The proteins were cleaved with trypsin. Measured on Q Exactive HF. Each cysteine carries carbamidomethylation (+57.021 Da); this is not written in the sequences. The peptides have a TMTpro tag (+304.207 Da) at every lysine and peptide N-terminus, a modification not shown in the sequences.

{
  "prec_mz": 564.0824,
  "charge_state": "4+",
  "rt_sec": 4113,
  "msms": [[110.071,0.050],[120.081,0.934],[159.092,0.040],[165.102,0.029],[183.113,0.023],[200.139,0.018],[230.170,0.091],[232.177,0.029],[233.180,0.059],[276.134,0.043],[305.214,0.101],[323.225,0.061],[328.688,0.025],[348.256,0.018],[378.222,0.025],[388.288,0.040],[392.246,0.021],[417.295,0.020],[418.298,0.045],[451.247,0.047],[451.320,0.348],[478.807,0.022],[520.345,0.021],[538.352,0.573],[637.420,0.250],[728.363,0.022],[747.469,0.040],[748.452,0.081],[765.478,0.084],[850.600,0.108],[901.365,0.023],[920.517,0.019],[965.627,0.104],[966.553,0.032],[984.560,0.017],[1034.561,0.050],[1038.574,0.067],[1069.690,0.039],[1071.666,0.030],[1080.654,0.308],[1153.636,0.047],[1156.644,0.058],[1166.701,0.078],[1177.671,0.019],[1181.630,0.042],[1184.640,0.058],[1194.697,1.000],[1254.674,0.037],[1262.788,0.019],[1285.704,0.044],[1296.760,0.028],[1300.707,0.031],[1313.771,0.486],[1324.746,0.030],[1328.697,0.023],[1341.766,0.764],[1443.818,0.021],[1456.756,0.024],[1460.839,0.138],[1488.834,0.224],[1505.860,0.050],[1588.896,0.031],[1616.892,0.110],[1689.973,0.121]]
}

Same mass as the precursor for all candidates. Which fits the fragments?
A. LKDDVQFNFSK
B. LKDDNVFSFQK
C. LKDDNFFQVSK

LKDDNFFQVSK, option C. b and y ions with a match: 6 for A, 6 for B and 12 for C.

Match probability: 99%
Peak annotations: 120.08 is immonium F, 276.13 is int. FQ, 305.21 is whole tag, 418.30 is b1, 451.32 is y1, 520.35 is y2-H2O, 538.35 is y2, 637.42 is y3, 747.47 is y4-H2O, 748.45 is y4-NH3, 765.48 is y4, 850.60 is b2, 965.63 is b3, 1080.65 is b4, 1166.70 is a5, 1177.67 is b5-NH3, 1194.70 is b5, 1313.77 is a6, 1324.75 is b6-NH3, 1341.77 is b6, 1460.84 is a7, 1488.83 is b7, 1588.90 is a8, 1616.89 is b8